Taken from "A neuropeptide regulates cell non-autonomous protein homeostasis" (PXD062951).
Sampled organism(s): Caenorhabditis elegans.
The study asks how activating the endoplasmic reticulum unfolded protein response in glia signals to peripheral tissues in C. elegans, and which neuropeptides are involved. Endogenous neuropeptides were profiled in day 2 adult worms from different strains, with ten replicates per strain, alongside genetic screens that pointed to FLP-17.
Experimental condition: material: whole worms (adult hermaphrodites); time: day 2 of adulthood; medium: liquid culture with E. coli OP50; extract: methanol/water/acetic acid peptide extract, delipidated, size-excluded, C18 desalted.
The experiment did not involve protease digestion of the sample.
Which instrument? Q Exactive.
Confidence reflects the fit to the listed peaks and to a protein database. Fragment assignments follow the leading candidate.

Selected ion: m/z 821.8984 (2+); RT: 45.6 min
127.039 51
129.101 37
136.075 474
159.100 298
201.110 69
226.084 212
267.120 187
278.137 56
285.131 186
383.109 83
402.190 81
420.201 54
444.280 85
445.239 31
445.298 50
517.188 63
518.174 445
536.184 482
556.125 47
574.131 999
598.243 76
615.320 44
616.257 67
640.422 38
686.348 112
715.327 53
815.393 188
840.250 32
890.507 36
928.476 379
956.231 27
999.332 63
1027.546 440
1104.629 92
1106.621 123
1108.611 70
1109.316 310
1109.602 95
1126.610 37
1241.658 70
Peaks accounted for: y6 (615.320); y7 (686.348); y8 (815.393); y9 (928.476); y10 (1027.546); y11 (1126.610); y12 (1241.658); b6 (517.188); b7 (616.257); b8 (715.327); y11-18 (1108.611); y11-17 (1109.602); b7-18 (598.243)
Call: SAGDADVVIEARSGPQA
Probability: 90%
Formula: C67H111N21O27
Calculated mass: 1641.7958 Da
Precursor error: -8.3 ppm
From protein: Neuropeptide-Like Protein (nlp-20, Q94233)
Residues whose order the peaks leave open: S1-A5, R12-A17